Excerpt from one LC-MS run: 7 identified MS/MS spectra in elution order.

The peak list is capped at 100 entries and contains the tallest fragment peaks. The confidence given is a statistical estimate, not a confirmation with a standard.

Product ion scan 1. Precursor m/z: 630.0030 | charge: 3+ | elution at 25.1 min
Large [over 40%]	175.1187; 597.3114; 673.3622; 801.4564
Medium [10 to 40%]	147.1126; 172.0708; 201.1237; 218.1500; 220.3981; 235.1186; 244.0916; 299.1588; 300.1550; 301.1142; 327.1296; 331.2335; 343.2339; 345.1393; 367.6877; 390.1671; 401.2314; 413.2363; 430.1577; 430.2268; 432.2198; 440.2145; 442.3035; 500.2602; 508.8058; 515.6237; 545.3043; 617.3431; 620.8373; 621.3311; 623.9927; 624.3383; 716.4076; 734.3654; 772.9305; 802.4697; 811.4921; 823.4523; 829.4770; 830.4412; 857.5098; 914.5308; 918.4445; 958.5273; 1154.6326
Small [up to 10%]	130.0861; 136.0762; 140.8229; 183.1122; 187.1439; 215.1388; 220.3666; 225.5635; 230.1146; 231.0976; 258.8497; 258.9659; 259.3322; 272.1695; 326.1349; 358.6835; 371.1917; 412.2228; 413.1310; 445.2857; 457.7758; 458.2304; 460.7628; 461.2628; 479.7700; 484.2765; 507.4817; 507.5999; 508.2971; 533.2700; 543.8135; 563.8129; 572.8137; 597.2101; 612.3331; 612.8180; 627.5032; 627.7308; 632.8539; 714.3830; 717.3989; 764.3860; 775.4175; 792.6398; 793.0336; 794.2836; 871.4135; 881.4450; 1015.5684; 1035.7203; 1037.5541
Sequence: EVDPLRIPPHHPHTSR
Est. probability: 99%
Calculated mass: 1886.9864 Da | Precursor error: +0.4 ppm | Intensity explained: 25%
Fragment ions:
  175.12 y1
  500.26 y4
  597.31 y5
  299.16 y5++
  734.37 y6
  367.69 y6++
  533.27 y9++
  772.93 y13++
  515.62 y13+++
  830.44 y14++
  460.76 b8++
  1154.63 b10
  358.68 y6-H2O++
  326.13 b3-H2O
  201.12 a2
  623.99 precursor-H2O+++
  461.26 b8++ M+1

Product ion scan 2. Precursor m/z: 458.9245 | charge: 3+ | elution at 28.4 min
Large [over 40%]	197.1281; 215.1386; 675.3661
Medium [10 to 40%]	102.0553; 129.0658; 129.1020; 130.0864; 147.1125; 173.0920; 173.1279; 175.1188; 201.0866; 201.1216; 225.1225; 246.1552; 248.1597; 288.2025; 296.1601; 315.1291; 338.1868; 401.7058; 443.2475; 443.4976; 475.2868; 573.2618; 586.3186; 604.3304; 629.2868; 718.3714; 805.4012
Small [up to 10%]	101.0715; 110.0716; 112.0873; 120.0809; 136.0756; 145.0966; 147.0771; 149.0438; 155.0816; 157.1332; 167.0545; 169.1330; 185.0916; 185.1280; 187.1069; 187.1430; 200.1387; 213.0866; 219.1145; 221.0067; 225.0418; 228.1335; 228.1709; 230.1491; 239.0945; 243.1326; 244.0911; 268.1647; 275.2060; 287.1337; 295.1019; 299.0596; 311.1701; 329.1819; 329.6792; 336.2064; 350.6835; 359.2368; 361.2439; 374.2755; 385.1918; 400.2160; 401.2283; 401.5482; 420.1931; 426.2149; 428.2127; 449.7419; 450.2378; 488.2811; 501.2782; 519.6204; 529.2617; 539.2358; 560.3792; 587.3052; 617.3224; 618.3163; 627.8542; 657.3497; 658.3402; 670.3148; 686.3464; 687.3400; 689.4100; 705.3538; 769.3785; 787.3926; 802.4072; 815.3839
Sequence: TAREDLESVVKK
Est. probability: 90%
Calculated mass: 1373.7514 Da | Precursor error: +0.2 ppm | Intensity explained: 16%
Fragment ions:
  147.11 y1
  275.21 y2
  374.28 y3
  560.38 y5
  689.41 y6
  173.09 b2
  573.26 b5
  287.13 b5++
  686.35 b6
  815.38 b7
  129.10 y1-H2O
  130.09 y1-NH3
  336.21 y6-H2O++
  155.08 b2-H2O
  145.10 a2
  787.39 a7
  102.06 E immonium
  112.09 R-NH3 immonium
Another precursor seems to contribute: ISTEEAIR (2+, m/z 459.75): y1 175.12, b2 201.12, y2 288.20, y3 359.24, y4 488.28, y5 617.32, y6 718.37, y7 805.40

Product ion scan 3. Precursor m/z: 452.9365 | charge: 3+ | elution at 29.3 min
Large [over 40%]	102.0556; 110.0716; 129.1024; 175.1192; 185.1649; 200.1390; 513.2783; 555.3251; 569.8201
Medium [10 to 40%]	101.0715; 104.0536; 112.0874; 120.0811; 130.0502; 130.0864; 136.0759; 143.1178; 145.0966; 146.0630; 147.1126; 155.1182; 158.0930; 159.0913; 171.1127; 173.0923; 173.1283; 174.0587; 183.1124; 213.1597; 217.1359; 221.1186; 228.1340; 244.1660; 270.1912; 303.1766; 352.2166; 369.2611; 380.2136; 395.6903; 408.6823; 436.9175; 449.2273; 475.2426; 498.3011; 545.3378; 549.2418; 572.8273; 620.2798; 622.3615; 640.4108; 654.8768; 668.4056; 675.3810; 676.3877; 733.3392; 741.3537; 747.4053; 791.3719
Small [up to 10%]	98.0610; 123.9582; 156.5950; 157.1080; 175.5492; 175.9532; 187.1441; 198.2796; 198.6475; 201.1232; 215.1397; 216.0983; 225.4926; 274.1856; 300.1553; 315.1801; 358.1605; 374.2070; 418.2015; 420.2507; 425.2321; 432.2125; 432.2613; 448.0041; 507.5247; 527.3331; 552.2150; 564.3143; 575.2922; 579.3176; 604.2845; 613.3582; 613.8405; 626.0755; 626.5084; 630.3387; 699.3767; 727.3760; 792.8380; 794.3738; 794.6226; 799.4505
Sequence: LVDRNTLLKER
Est. probability: 99%
Calculated mass: 1355.7885 Da | Precursor error: -0.6 ppm | Intensity explained: 20%
Fragment ions:
  175.12 y1
  432.26 y3
  545.34 y4
  572.83 y9++
  622.36 y10++
  213.16 b2
  699.38 b6
  527.33 b9++
  157.11 y1-H2O
  158.09 y1-NH3
  640.41 y5-H2O
  564.31 y9-NH3++
  613.36 y10-H2O++
  613.84 y10-NH3++
  185.16 a2
  102.06 E immonium
  112.09 R-NH3 immonium
Another precursor seems to contribute: RIVEGILKRPPDEQR (4+, m/z 452.26): b2 270.19, y2 303.18, b3 369.26, b4 498.30, b5 555.33, b6 668.41, y6 741.35

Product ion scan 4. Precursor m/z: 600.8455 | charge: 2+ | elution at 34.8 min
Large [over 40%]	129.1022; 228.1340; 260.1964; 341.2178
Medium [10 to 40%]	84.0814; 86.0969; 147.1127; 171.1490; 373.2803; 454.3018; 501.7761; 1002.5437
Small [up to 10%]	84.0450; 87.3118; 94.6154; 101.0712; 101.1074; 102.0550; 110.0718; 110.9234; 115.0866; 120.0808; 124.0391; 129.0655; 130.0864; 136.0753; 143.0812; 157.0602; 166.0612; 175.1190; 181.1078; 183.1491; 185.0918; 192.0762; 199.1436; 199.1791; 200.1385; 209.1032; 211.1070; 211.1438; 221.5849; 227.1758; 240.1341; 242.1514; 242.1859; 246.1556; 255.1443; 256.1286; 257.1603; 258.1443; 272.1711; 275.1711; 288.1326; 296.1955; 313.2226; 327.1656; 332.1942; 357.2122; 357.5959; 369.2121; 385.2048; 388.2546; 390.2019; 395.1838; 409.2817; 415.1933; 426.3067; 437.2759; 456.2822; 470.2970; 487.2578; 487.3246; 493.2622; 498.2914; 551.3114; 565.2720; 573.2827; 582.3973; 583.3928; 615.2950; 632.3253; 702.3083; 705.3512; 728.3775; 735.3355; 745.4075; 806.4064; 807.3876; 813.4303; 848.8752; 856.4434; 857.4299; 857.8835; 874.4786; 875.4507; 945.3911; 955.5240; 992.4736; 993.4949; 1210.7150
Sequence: VVKELEDLQK
Est. probability: 99%
Calculated mass: 1199.6762 Da | Precursor error: +0.2 ppm | Intensity explained: 31%
Fragment ions:
  147.11 y1
  275.17 y2
  388.25 y3
  632.33 y5
  745.41 y6
  1002.54 y8
  501.78 y8++
  551.31 y9++
  199.14 b2
  456.28 b4
  813.43 b7
  129.10 y1-H2O
  130.09 y1-NH3
  257.16 y2-H2O
  258.14 y2-NH3
  615.30 y5-NH3
  728.38 y6-NH3
  856.44 y7-H2O
  857.43 y7-NH3
  493.26 y8-NH3++
  171.15 a2
  357.21 int VKE
  470.30 int VKEL
  84.05 E-H2O immonium
  84.08 K-NH3 immonium
  86.10 L/I immonium
  101.07 Q immonium
  101.11 K immonium
  102.06 E immonium
Another precursor seems to contribute: AHWTPFEGQK (2+, m/z 600.79): b2 209.10, y3 332.19, b3 395.18, y6 705.35, y7 806.41

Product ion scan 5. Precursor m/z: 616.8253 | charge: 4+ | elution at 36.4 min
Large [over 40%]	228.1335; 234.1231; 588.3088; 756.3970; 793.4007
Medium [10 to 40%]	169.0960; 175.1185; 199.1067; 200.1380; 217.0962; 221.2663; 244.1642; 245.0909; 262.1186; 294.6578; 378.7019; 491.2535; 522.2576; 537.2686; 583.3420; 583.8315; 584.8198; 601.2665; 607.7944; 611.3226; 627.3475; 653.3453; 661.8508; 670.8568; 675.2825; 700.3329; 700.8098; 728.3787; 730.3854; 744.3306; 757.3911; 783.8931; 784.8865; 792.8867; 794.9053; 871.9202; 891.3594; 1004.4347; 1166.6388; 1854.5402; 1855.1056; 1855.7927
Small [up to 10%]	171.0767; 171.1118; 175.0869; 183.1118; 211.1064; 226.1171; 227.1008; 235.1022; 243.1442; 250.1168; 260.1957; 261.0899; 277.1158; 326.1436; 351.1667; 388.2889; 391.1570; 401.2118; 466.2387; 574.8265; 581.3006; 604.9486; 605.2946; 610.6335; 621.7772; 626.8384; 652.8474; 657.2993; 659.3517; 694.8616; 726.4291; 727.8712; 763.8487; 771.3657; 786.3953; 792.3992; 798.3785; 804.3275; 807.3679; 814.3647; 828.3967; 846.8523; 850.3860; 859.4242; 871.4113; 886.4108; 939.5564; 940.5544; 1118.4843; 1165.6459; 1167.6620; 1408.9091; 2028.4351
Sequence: STHLKTPASGLQTPTSTPAPGSATR
Est. probability: 90%
Calculated mass: 2463.2718 Da | Precursor error: +0.1 ppm | Intensity explained: 22%
Fragment ions:
  175.12 y1
  491.25 y5
  588.31 y6
  294.66 y6++
  659.35 y7
  756.40 y8
  378.70 y8++
  326.14 b3
  611.32 b12++
  661.85 b13++
  730.39 b23+++
  171.08 b2-H2O
  652.85 b13-H2O++
  653.35 b13-NH3++
  226.12 int APG
Another precursor seems to contribute: NFEDSSPETLEAHKIK (3+, m/z 615.64): y2 260.20, b2 262.12, y3 388.29, b3 391.16, y8 939.56, y10 1165.65

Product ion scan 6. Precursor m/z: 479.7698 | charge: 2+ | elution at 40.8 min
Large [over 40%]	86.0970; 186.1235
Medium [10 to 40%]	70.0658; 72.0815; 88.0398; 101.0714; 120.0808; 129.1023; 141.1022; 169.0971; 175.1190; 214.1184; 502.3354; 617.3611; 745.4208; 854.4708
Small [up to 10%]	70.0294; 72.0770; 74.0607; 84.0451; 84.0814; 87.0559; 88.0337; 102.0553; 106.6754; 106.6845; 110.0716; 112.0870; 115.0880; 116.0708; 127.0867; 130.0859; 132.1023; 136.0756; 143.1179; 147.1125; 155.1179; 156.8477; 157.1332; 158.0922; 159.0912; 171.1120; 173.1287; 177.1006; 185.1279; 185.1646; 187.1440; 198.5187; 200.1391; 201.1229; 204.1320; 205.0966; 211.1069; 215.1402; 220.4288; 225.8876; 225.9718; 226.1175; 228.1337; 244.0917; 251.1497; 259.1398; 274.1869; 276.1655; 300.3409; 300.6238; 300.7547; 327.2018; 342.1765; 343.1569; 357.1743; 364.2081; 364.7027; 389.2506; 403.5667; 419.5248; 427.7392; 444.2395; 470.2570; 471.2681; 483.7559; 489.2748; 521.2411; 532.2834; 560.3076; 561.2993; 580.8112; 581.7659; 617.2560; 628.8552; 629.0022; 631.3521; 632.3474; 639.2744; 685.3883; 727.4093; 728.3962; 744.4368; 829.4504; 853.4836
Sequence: NVQDIITR
Est. probability: 99%
Calculated mass: 957.5243 Da | Precursor error: +0.7 ppm | Intensity explained: 60%
Fragment ions:
  175.12 y1
  276.17 y2
  389.25 y3
  502.34 y4
  617.36 y5
  745.42 y6
  214.12 b2
  342.18 b3
  158.09 y1-NH3
  259.14 y2-NH3
  727.41 y6-H2O
  728.40 y6-NH3
  364.21 y6-H2O++
  364.70 y6-NH3++
  87.06 a1
  186.12 a2
  187.14 int IT-CO
  200.14 int VQ-CO
  215.14 int IT
  228.13 int VQ
  244.09 int QD
  357.17 int QDI
  470.26 int QDII
  72.08 V immonium
  74.06 T immonium
  84.05 Q-NH3 immonium
  86.10 L/I immonium
  88.04 D immonium
  101.07 Q immonium
  112.09 R-NH3 immonium

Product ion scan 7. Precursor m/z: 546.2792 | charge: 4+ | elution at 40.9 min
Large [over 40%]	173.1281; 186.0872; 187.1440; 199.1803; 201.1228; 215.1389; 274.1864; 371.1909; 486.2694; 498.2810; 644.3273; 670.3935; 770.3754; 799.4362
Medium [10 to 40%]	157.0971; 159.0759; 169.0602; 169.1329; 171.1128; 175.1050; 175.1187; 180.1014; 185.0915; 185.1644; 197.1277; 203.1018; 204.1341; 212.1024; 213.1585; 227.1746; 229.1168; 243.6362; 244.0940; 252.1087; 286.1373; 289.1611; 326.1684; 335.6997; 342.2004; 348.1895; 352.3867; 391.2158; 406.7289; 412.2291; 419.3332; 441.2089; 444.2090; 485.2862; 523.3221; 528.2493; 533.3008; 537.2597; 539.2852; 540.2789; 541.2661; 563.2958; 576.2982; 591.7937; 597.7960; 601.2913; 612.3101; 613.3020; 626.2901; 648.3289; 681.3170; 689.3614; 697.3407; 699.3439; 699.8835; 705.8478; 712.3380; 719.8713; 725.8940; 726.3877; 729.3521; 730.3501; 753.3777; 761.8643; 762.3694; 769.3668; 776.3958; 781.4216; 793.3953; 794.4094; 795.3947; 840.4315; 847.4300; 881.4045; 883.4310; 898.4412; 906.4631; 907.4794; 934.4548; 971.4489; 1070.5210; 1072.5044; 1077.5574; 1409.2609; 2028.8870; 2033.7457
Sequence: ITTTFGEHLNAVQASAEHQK
Est. probability: 99%
Calculated mass: 2181.0814 Da | Precursor error: +2.9 ppm | Intensity explained: 20%
Fragment ions:
  412.23 y3
  541.27 y4
  612.31 y5
  699.34 y6
  770.38 y7
  898.44 y8
  591.79 y11++
  648.33 y12++
  540.28 y15+++
  883.43 y16++
  215.14 b2
  444.21 b8++
  881.40 y8-NH3
  441.21 y8-NH3++
  197.13 b2-H2O
  187.14 a2

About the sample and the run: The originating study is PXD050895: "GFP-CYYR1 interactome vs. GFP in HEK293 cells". The sample derives from Homo sapiens. Sample details: strain: HEK293; material: cell lysate; extract: GFP-Trap affinity pull-down. Digestion protease: trypsin. Setup: Q Exactive HF-X, HCD.